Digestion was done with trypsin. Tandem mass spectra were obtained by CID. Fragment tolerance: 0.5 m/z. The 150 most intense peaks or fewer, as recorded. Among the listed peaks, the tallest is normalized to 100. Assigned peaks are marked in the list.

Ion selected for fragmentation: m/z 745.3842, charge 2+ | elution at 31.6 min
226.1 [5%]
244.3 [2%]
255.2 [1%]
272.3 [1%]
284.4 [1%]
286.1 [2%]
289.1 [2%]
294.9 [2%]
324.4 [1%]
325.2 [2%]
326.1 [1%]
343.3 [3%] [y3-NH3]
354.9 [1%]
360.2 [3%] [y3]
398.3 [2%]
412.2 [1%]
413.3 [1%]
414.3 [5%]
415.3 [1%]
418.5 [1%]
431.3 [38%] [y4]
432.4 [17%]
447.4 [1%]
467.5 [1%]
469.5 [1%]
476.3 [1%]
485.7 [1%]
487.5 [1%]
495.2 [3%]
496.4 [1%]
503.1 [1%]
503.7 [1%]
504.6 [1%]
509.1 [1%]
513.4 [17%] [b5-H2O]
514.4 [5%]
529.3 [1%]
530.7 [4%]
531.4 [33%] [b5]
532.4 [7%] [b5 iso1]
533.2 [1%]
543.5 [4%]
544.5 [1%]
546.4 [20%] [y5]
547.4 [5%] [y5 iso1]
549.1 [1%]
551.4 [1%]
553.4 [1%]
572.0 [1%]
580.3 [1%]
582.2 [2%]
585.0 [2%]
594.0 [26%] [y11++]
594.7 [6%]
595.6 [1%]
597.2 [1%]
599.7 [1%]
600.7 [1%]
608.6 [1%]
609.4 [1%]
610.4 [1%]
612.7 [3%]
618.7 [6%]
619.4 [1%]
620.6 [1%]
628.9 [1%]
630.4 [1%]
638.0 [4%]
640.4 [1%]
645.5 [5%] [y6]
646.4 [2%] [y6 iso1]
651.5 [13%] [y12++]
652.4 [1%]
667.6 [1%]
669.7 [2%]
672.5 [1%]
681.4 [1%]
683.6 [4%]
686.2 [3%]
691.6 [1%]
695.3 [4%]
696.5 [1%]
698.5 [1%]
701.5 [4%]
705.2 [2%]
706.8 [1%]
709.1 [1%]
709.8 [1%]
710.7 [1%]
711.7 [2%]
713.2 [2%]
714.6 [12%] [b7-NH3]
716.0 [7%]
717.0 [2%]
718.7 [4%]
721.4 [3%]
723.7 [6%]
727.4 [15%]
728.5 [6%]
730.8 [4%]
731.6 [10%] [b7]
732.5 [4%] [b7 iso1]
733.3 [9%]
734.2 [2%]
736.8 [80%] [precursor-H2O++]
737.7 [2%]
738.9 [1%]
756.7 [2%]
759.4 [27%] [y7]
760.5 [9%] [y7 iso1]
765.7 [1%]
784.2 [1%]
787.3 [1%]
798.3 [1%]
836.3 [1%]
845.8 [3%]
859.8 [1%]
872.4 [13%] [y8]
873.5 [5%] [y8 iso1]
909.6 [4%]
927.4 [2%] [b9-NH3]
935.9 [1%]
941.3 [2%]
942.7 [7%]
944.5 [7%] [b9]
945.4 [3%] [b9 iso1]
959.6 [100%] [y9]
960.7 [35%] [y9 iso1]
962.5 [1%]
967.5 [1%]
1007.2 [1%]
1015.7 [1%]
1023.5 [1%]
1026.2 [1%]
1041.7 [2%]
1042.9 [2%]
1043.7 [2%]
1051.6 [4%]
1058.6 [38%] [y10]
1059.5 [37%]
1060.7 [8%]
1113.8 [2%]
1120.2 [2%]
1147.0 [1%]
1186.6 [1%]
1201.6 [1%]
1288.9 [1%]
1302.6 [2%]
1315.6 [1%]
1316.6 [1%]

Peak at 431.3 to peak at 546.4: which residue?
Delta = 115.1; match: aspartate (D) (residue mass 115.0).

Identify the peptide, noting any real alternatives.
TSDKVSLNVDAANR
Estimated confidence: secure, 99%
Alternative assignments: none close